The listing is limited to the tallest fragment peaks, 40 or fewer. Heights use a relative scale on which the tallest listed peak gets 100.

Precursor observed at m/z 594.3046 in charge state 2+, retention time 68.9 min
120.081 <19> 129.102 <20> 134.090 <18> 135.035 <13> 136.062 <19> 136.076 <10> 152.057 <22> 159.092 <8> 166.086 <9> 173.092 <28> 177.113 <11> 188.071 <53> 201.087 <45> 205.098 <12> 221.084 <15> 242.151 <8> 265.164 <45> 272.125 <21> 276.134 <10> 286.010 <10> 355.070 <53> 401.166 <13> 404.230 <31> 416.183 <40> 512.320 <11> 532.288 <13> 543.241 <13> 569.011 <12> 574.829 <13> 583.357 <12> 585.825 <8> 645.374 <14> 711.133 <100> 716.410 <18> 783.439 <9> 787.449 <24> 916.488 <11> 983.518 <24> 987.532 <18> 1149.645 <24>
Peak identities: 205.098 y(1), 276.134 y(2), 404.230 y(3), 532.288 y(4), 645.374 y(5), 716.410 y(6), 787.449 y(7), 916.488 y(8), 987.532 y(9), 201.087 b(2), 272.125 b(3), 401.166 b(4), 543.241 b(6), 983.518 b(10), 173.092 a(2), 159.092 imm. W
Proposed peptide: AEAEAALQKAW (very high, 99%)
Modified residues: none
Formula: C53H82N14O17
Theoretical neutral mass: 1186.5982 Da
Precursor mass error: -3.0 ppm
Share of listed intensity explained: 36%
Backbone bonds with an ion: 9 of 10
From protein: Harmonin (USH1C, Q9Y6N9)
Protein positions: 516-526
Protein's organism: Homo sapiens
Measured neutral mass: 1186.595 Da
Order taken from the database: A1-E2

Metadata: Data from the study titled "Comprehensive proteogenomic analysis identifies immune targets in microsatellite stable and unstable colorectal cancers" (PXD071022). Sample: Homo sapiens. Sample details: material: primary tumor tissue (colon); clinical group: colorectal adenocarcinoma; extract: HLA class I peptides (W6/32 immunoprecipitation). No protease was used to prepare these peptides. Spectra were acquired on Orbitrap Ascend.